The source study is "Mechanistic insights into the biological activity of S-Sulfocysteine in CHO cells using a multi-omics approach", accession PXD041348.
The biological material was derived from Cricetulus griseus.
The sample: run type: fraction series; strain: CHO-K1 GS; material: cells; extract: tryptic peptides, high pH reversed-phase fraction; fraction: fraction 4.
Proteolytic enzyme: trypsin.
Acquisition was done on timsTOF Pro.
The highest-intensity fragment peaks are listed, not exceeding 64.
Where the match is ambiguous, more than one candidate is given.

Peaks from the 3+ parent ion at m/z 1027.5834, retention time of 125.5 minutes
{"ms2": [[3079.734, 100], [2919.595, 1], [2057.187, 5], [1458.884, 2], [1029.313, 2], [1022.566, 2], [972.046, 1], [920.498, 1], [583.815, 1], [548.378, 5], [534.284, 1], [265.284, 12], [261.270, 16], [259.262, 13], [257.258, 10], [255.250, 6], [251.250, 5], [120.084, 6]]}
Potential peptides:
- (tmtpro)-QGTLSEFVVVSGNEVSYK(tmtpro)PK(tmtpro)	low, 60%
Observed mass: 3079.728 Da
Fragment annotation: y2 = 548.378; b6 = 920.498; y7 = 1458.884